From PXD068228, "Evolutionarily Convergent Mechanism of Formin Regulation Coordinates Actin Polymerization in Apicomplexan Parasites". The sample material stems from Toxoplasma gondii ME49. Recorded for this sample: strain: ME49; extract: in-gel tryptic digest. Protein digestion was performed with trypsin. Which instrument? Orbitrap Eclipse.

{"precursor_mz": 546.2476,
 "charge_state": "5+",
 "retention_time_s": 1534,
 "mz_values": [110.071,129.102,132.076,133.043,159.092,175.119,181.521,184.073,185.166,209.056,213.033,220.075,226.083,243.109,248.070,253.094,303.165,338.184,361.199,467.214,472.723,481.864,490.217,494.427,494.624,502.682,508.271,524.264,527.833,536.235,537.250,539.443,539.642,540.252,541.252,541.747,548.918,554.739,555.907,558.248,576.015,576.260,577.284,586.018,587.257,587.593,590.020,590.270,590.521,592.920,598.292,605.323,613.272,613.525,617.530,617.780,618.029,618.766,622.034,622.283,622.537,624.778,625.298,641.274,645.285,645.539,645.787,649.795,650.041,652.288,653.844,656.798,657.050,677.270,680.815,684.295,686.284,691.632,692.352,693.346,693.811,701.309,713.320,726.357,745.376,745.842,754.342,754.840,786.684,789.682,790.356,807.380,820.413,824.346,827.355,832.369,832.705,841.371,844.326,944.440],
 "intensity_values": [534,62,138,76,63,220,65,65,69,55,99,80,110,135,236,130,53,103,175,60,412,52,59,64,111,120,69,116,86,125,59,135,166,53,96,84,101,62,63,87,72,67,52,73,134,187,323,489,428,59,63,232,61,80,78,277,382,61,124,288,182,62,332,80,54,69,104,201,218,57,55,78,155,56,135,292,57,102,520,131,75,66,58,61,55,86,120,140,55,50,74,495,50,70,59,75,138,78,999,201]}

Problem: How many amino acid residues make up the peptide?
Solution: A total of 23 residues.

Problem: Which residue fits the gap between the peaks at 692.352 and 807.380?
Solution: With a residue mass of 115.027, aspartate (D) matches the gap of 115.028.

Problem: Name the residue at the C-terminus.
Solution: Arginine, i.e. R.

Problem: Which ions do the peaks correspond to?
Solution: imm(H) = 110.071 | imm(W) = 159.092 | y1 = 175.119 | b2-NH3 = 226.083 | b2 = 243.109 | y4²⁺ = 303.165 | y2 = 361.199 | y7²⁺ = 472.723 | y3 = 508.271 | y8²⁺ = 541.252 | y13³⁺ = 548.918 | y14³⁺ = 587.257 | y14³⁺ 13C = 587.593 | y4 = 605.323 | y10²⁺ = 625.298 | y11-H2O²⁺ = 680.815 | y17³⁺ = 691.632 | y5 = 692.352 | y12²⁺ = 754.342 | y12²⁺ 13C = 754.840 | b21³⁺ = 789.682 | y6-NH3 = 790.356 | y6 = 807.380 | y7 = 944.440

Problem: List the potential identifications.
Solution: NQQGARPTDDHEEPAHHDSPFWR
Posterior probability: 99%

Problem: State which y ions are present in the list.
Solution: y1, y2, y3, y4, y5, y6, y7, y8, y10, y12, y13, y14 and y17.

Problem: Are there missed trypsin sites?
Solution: Zero.

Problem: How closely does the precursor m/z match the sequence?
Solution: From the calculated m/z, 546.2467, an error of +1.7 ppm follows.